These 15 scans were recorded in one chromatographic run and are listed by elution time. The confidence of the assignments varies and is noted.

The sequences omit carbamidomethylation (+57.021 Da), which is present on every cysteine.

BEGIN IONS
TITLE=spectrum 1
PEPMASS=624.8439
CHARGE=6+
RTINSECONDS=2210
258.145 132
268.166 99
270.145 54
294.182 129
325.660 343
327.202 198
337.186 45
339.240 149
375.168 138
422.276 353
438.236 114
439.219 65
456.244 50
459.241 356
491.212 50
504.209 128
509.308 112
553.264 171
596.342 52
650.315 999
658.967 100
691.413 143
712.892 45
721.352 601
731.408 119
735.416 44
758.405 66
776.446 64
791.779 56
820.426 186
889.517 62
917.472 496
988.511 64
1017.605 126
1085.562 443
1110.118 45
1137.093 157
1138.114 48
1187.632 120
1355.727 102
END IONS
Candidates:
#1 EKPTPPVKPTAPTKPTYETEKPLKPAPVAPNYEK | 0.90
Ions assigned: {"y5": 650.32, "y6": 721.35, "y8": 917.47, "y10": 1085.56, "y8^2+": 459.24, "PPVK internal": 422.28, "y5^2+": 325.66, "a3": 327.20, "y7": 820.43, "y4": 553.26, "KPL internal": 339.24, "PNY internal": 375.17, "b2": 258.15, "PPV internal": 294.18, "PNYE internal": 504.21, "b7-H2O": 731.41, "b4-H2O": 438.24, "APV internal": 268.17, "y3": 439.22, "y9": 988.51, "y14^2+": 776.45, "PTA internal": 270.15, "PTAPTK internal": 596.34, "PTYE internal": 491.21, "b4": 456.24, "b3-H2O": 337.19}

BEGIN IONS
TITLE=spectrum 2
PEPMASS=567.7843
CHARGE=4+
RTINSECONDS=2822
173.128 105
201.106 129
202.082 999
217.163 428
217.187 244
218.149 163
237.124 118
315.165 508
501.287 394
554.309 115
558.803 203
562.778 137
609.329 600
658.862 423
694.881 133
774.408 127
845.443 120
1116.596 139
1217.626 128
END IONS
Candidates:
#1 SKSGHPGVVM(+15.99)GAAPMAYSLYTK | 0.55
Ions assigned: {"b12^2+": 562.78, "y6": 774.41, "y7": 845.44}

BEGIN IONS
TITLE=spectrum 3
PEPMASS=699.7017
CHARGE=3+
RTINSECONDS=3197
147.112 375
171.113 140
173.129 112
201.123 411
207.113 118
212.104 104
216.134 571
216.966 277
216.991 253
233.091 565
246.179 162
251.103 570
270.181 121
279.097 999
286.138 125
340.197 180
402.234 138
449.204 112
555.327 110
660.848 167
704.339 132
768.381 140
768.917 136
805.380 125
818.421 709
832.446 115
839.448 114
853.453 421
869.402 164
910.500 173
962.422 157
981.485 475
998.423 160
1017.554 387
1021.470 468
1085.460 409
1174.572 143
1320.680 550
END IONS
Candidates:
#1 YDLGISKPNKYGTADDLVK | 0.90
Ions assigned: {"b2": 279.10, "y8": 818.42, "SK internal": 216.13, "a2": 251.10, "y12": 1320.68, "y9": 981.49, "y16^2+": 853.45, "IS internal": 201.12, "y1": 147.11, "KPN internal": 340.20, "y12^2+": 660.85, "y2": 246.18, "LG internal": 171.11, "DLG internal": 286.14, "IS-CO internal": 173.13, "b4": 449.20, "PN internal": 212.10}

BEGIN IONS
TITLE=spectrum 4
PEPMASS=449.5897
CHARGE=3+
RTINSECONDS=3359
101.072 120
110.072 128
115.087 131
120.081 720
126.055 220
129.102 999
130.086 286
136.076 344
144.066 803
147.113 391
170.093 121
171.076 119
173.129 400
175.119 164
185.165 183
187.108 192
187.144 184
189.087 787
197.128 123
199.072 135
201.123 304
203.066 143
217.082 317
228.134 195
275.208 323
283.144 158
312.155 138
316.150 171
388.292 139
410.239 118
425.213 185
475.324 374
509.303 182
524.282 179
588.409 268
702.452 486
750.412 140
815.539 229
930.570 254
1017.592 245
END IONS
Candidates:
#1 DTLSDINLSIKK | 0.99
Ions assigned: {"y1-H2O": 129.10, "a2": 189.09, "y6": 702.45, "LS-CO internal": 173.13, "y1": 147.11, "y4": 475.32, "y2": 275.21, "b2": 217.08, "LS internal": 201.12, "y1-NH3": 130.09, "y5": 588.41, "y8": 930.57, "y9": 1017.59, "y7": 815.54, "IN internal": 228.13, "y9^2+": 509.30, "LSD internal": 316.15, "SD internal": 203.07, "y3": 388.29, "b3-H2O": 312.16, "b2-H2O": 199.07}

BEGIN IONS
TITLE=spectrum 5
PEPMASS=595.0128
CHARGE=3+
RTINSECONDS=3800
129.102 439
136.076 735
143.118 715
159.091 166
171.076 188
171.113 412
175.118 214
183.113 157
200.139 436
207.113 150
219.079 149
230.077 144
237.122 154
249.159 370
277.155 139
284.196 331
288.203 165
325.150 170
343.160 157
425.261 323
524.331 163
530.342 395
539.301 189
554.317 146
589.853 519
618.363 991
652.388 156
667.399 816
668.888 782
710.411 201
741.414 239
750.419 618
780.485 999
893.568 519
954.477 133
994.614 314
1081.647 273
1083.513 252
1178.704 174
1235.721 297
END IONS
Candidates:
#1 GLIYTGPSTILHNLRK | 0.99
Ions assigned: {"y6": 780.49, "y11^2+": 618.36, "y5": 667.40, "y12^2+": 668.89, "imm(Y)": 136.08, "a2": 143.12, "y13^2+": 750.42, "y10^2+": 589.85, "y7": 893.57, "y1-H2O": 129.10, "y3-NH3^2+": 200.14, "b2": 171.11, "y4": 530.34, "IY-CO internal": 249.16, "b3": 284.20, "y8": 994.61, "y11": 1235.72, "y9": 1081.65, "y13-H2O^2+": 741.41, "y10": 1178.70, "TGPS internal": 343.16, "IY internal": 277.16}

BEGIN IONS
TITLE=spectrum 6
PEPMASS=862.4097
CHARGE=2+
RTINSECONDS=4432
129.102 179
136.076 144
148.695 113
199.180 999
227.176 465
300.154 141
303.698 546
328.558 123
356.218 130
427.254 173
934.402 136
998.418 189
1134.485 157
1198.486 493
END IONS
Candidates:
#1 LIEAVAETDEDLMM(+15.99)K | 0.45
#2 LIEAVAETDEDLM(+15.99)MK | 0.45
Ions assigned under the best match: {"a2": 199.18, "y10": 1198.49, "b2": 227.18, "y8": 998.42, "y1-H2O": 129.10, "b4": 427.25, "EAV internal": 300.15, "b3": 356.22}

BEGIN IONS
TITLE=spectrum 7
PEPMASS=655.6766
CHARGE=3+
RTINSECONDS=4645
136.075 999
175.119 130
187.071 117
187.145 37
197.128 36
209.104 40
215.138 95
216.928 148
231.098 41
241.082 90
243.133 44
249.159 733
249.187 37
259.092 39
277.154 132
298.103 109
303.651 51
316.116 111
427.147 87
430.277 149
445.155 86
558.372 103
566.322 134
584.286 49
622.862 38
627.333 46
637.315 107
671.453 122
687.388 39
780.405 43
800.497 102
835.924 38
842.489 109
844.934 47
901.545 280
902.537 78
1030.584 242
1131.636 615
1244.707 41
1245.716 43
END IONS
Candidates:
#1 YLEGEEITETELKAAIR | 0.99
Ions assigned: {"imm(Y)": 136.08, "a2": 249.16, "y10": 1131.64, "y8": 901.55, "y9": 1030.58, "y4": 430.28, "y10^2+": 566.32, "b2": 277.15, "y1": 175.12, "y6": 671.45, "EG internal": 187.07, "EGE internal": 316.12, "EGE-H2O internal": 298.10, "y5": 558.37, "y7": 800.50, "IT internal": 215.14, "EE-H2O internal": 241.08, "EGEE internal": 445.16, "y15^2+": 844.93, "LE internal": 243.13, "y11 iso1": 1245.72, "y14^2+": 780.41, "y11": 1244.71, "TE internal": 231.10, "EE internal": 259.09, "y12^2+": 687.39, "y11^2+": 622.86, "y15-H2O^2+": 835.92, "IT-CO internal": 187.15, "IT-H2O internal": 197.13}

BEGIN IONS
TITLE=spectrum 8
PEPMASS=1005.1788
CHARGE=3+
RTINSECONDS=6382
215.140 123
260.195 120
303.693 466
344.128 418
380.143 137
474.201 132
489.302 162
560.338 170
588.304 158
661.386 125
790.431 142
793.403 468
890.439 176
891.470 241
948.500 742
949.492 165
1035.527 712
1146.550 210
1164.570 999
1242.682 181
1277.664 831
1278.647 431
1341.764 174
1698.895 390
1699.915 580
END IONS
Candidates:
#1 QKGVDFLAQGTLYTDVIESGTETAQTIK | 0.90
Ions assigned: {"y11": 1164.57, "y12": 1277.66, "y9": 948.50, "y10": 1035.53, "y8": 891.47, "y11-H2O": 1146.55, "y5": 560.34, "y4": 489.30, "y7": 790.43, "YTD internal": 380.14, "y6": 661.39, "TL internal": 215.14, "y2": 260.20}

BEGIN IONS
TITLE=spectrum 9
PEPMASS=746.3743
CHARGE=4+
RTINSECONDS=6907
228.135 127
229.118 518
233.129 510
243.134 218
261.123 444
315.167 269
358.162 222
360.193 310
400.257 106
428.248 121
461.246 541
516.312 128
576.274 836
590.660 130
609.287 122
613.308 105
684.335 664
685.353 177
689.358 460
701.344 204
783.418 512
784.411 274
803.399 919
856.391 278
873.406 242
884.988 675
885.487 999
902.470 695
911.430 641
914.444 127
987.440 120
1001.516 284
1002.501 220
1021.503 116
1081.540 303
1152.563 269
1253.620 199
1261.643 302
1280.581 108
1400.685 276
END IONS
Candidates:
#1 DLETEISKLQQESGYPYVVNIDTANR | 0.90
Ions assigned: {"y7": 803.40, "y5": 576.27, "y8": 902.47, "y4": 461.25, "b2": 229.12, "YP-CO internal": 233.13, "y6": 689.36, "YP internal": 261.12, "PYV internal": 360.19, "b19-H2O^2+": 1081.54, "y11": 1261.64, "b3": 358.16, "LE internal": 243.13, "y22-H2O^2+": 1253.62, "NI internal": 228.14}

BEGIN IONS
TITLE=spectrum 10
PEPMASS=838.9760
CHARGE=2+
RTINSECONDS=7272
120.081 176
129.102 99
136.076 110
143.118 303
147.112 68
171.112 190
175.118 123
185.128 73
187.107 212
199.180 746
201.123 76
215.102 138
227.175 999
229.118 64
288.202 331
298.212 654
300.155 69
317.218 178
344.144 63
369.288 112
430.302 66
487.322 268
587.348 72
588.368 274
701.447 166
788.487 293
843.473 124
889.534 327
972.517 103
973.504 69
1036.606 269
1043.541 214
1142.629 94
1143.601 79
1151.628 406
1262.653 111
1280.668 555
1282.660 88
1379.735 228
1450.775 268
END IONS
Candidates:
#1 LLAVEDFTSLTGLGLK | 0.99
Ions assigned: {"b2": 227.18, "a2": 199.18, "b3": 298.21, "y12": 1280.67, "y11": 1151.63, "y9": 889.53, "AV-CO internal": 143.12, "y8": 788.49, "y6": 588.37, "y10": 1036.61, "y5": 487.32, "y14": 1450.78, "y13": 1379.74, "AV internal": 171.11, "y3": 317.22, "imm(F)": 120.08, "y7": 701.45, "y12-H2O": 1262.65, "y1-H2O": 129.10, "SL internal": 201.12, "LA internal": 185.13, "AVE internal": 300.16, "y1": 147.11, "y4": 430.30, "VE internal": 229.12, "VED internal": 344.14}

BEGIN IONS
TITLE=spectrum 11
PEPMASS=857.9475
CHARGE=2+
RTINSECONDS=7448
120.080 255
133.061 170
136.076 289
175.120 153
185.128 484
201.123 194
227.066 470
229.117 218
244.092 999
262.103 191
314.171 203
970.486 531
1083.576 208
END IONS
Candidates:
#1 LAELSAQADALLSAVEN | 0.90
Ions assigned: {"y2-H2O": 244.09, "b10": 970.49, "b2": 185.13, "VE internal": 229.12, "b11": 1083.58, "b3": 314.17, "LS internal": 201.12, "y2": 262.10, "y1": 133.06}

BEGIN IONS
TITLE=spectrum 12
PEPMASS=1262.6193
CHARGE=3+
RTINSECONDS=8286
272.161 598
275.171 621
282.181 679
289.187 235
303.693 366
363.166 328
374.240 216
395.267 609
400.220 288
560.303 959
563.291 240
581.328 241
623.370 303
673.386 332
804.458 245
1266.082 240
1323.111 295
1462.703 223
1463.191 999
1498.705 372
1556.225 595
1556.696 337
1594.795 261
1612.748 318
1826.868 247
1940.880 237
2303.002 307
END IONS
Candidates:
#1 SLAQYLDAPIAIIDYAQDDDSSREEGYIIGEVAGK | 0.90
Ions assigned: {"y6": 560.30, "API internal": 282.18, "y3": 275.17, "PIAI internal": 395.27, "b3": 272.16, "y7": 673.39, "AQY internal": 363.17, "b4": 400.22, "y15": 1594.80, "b5": 563.29, "y27^2+": 1462.70, "y4": 374.24}

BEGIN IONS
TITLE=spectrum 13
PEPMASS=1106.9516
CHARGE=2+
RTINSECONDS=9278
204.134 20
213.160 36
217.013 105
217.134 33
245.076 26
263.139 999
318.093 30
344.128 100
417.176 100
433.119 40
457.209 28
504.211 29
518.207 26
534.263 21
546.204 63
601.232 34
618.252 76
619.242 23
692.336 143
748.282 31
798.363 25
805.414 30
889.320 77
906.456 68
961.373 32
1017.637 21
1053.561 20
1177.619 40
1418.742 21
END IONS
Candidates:
#1 DESPFGDSNPMDISDDDLPF | 0.60
Ions assigned: {"y2": 263.14, "PFGD internal": 417.18, "PMD internal": 344.13, "PFGDSN internal": 618.25, "SDDD internal": 433.12, "b7": 748.28, "SDD internal": 318.09, "PFGDS internal": 504.21, "PMDI internal": 457.21, "b2": 245.08}

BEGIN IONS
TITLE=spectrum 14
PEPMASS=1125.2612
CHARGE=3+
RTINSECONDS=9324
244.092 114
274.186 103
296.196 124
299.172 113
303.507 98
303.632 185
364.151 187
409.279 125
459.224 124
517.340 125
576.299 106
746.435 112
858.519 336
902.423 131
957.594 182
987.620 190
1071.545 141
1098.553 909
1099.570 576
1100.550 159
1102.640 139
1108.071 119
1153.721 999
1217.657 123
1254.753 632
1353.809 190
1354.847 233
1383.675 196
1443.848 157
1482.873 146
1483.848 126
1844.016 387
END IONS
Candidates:
#1 EYALVNLDQLNVFEDGAEVTPVVLVETGIVK | 0.90
Ions assigned: {"y11": 1153.72, "y12": 1254.75, "y21-NH3^2+": 1099.57, "y8": 858.52, "y13": 1353.81, "b3": 364.15, "y9": 957.59, "y14": 1482.87, "y5": 517.34, "PVVL internal": 409.28, "b4-H2O": 459.22, "PVV internal": 296.20, "DQ internal": 244.09, "b5": 576.30}

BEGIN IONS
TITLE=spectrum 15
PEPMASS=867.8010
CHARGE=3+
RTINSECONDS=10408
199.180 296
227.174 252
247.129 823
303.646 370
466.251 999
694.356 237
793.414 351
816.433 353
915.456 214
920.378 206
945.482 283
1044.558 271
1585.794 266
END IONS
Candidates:
#1 IKSTGDTIEVNAENLLETLSILID | 0.60
Ions assigned: {"y2": 247.13, "b8": 816.43, "b15^2+": 793.41, "LL-CO internal": 199.18, "b9": 945.48, "b10": 1044.56, "b15": 1585.79, "LL internal": 227.17}

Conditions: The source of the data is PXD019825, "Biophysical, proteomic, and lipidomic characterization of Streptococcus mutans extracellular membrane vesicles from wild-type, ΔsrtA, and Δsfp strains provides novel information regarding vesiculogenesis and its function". Sample source (organism): Streptococcus mutans serotype C. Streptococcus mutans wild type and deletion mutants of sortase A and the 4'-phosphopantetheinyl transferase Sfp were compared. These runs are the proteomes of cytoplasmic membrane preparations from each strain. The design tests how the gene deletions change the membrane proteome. Experimental condition: material: cytoplasmic membrane; medium: Terleckyj defined medium; genotype: srtA deletion. enzyme=trypsin. The mass spectrometer was Q Exactive HF.